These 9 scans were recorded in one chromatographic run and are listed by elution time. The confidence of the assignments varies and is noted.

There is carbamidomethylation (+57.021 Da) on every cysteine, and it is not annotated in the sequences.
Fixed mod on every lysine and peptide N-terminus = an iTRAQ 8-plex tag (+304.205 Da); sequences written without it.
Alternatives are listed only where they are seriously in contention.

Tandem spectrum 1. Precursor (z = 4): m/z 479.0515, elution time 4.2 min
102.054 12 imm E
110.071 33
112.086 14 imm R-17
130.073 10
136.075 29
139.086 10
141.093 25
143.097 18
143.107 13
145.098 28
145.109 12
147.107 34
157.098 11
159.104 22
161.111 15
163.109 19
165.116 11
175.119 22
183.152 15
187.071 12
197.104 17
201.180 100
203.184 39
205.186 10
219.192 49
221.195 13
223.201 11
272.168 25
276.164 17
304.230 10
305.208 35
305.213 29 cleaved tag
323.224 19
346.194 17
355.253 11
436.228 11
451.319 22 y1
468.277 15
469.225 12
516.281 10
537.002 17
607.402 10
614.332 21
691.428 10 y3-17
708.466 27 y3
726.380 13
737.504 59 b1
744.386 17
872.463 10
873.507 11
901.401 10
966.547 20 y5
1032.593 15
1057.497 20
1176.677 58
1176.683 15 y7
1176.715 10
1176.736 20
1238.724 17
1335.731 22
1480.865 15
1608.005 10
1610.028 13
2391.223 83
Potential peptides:
  KPIEETRK (good, 90%)
Modifications: only the fixed ones
Monoisotopic mass: 1912.1874 Da
Precursor neutral mass: 1912.177 Da

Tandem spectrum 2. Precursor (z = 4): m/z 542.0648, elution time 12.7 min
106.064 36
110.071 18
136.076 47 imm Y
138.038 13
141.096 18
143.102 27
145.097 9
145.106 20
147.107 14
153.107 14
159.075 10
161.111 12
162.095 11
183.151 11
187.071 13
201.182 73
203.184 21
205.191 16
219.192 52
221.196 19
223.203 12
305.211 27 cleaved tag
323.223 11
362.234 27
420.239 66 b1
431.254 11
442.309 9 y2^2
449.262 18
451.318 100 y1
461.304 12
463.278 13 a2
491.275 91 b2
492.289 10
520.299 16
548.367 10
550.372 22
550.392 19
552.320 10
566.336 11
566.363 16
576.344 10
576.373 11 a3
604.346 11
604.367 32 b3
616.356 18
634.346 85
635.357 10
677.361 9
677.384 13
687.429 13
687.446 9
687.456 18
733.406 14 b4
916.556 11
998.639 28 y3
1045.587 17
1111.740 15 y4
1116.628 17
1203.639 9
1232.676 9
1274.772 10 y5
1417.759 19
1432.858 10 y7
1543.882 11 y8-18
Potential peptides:
  DAIEGTYIDKK (good, 90%)
Modifications: only the fixed ones
Monoisotopic mass: 2164.2508 Da
Precursor neutral mass: 2164.230 Da
Another precursor seems to contribute: GSANLGEGASESLHVK (4+, m/z 541.80): b2 449.262, b3 520.299, b4 634.346, y3 687.446, y11 1417.759

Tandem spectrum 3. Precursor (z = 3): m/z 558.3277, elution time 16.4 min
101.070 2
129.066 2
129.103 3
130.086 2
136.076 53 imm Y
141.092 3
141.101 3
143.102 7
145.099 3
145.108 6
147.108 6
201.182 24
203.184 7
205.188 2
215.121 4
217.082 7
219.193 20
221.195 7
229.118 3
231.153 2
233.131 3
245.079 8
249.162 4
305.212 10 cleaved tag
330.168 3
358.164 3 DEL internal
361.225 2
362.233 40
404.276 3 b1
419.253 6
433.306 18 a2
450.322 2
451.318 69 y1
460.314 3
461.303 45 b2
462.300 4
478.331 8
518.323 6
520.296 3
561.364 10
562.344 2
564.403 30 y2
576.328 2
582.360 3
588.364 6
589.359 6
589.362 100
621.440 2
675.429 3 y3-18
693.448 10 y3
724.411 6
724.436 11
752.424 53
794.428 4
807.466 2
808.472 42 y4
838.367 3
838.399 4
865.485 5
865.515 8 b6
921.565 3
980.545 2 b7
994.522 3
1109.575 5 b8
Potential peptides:
  VGYGLADELK (fair, 70%)
  VGYGALDELK (speculative, 25%)
Two adjacent residues could be the other way round.
Precursor neutral mass: 1671.961 Da

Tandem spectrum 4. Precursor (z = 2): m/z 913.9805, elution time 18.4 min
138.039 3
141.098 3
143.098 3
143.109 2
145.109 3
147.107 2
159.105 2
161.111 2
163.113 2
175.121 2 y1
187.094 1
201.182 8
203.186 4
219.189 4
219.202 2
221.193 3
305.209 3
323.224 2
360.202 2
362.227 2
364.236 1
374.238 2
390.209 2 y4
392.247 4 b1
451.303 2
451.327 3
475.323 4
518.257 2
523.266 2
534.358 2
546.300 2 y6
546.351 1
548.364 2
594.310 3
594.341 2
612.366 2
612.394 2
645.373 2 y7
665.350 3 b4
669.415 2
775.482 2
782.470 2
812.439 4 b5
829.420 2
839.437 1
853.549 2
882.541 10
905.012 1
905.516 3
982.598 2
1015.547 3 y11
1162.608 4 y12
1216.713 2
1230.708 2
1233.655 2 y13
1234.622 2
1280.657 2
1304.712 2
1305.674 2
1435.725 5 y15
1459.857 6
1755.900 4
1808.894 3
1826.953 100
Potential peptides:
  SMAAFNANAVGVGSAR (good, 90%)
Modifications: only the fixed ones
Monoisotopic mass: 1825.9412 Da
Precursor neutral mass: 1825.946 Da

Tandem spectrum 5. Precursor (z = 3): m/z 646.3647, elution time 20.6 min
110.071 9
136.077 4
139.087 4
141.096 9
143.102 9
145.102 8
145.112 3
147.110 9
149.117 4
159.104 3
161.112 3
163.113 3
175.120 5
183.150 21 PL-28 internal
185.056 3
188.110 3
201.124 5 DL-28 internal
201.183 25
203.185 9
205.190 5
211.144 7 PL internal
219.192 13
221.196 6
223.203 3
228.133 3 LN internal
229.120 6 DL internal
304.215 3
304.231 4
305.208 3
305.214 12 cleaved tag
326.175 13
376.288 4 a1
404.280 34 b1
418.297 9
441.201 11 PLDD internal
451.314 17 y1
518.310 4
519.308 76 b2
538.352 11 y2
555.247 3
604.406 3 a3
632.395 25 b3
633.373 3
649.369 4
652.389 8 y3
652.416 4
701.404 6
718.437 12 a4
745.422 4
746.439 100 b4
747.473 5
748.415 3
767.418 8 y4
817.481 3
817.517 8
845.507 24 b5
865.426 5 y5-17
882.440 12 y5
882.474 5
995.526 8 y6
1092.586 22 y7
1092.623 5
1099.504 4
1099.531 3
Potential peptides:
  VDLNVPLDDNSK (firm, 99%)
Modifications: only the fixed ones
Monoisotopic mass: 1936.0727 Da
Precursor neutral mass: 1936.072 Da

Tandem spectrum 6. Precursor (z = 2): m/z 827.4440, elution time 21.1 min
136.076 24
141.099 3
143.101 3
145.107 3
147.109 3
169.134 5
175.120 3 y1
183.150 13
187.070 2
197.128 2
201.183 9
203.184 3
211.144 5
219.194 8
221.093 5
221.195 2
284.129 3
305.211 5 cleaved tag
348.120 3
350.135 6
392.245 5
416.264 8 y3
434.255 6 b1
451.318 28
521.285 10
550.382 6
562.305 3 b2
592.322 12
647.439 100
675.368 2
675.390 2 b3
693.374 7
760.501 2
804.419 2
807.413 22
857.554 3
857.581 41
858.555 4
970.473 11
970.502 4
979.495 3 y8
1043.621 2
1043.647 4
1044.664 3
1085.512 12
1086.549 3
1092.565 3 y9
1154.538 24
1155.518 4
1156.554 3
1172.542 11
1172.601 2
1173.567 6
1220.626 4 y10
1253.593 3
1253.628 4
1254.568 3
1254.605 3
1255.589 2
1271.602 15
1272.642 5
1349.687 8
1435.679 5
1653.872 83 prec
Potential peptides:
  EQIEFTADQLR (good, 90%)
Modifications: only the fixed ones
Monoisotopic mass: 1652.8677 Da
Precursor neutral mass: 1652.873 Da
Another precursor seems to contribute: SEATNYDSVYGEPIPVK (3+, m/z 826.44): y1 451.318, b2 521.285, b3 592.322, y3 647.439, b4 693.374, b5 807.413, y5 857.581, b6 970.473, y7 1043.647, b8 1172.542, b9 1271.602

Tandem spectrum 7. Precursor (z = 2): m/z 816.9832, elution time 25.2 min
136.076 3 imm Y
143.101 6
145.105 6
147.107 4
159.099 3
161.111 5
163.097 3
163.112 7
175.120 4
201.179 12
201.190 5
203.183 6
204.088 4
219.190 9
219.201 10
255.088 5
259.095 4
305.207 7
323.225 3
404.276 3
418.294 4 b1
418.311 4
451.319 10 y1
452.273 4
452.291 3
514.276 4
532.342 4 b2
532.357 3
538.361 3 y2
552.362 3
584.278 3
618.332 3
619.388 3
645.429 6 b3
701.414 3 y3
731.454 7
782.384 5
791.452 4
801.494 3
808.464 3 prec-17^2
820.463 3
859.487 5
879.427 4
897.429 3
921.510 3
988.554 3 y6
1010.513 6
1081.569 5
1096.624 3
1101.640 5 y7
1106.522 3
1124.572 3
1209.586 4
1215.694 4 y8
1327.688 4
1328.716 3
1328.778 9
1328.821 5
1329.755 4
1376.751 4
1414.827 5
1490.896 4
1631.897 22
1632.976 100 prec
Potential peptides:
  LNLSSIYSK (good, 90%)
Modifications: only the fixed ones
Monoisotopic mass: 1631.9708 Da
Precursor neutral mass: 1631.952 Da

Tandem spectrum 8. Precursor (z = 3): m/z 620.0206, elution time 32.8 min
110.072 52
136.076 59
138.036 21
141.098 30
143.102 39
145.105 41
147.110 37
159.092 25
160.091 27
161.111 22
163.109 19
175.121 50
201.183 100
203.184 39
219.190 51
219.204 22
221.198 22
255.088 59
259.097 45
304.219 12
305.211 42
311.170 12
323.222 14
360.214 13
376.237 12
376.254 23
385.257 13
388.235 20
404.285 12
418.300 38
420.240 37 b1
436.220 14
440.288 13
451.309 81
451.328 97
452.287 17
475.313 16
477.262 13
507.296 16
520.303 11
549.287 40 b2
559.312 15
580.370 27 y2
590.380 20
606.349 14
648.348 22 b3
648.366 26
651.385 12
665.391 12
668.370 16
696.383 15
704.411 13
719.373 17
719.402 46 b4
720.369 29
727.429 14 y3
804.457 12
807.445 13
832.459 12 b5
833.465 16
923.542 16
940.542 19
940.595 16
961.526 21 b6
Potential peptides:
  DEVALELGFEK (good, 90%)
Modifications: only the fixed ones
Monoisotopic mass: 1857.0345 Da
Precursor neutral mass: 1857.040 Da

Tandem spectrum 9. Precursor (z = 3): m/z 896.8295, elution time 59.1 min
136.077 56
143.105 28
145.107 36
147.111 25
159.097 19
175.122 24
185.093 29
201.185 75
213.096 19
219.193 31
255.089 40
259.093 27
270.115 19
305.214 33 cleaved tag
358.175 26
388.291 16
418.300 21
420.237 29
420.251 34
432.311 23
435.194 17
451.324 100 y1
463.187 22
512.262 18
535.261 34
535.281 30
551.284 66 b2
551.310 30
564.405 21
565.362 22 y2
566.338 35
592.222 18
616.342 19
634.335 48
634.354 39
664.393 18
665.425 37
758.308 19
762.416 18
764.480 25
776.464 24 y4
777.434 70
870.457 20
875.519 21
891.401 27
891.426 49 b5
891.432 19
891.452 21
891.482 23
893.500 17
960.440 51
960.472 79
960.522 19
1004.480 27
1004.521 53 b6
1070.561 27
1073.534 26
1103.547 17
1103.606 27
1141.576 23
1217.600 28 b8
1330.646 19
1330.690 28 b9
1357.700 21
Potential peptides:
  MDPNELVNLIEILNPNNK (good, 90%)
Modifications: only the fixed ones
Monoisotopic mass: 2687.4778 Da
Precursor neutral mass: 2687.467 Da

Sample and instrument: The analysed material came from Arachis hypogaea. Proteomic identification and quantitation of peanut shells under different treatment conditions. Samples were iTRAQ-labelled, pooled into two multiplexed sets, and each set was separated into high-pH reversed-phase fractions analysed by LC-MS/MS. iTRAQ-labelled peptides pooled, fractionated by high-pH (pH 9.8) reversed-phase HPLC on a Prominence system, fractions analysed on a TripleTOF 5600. Conditions of this sample: run type: fraction series; material: shell; extract: high-pH reversed-phase peptide fraction; itraq channels: mixed treatment conditions. The proteins underwent trypsin digestion. The instrument used was TripleTOF 5600.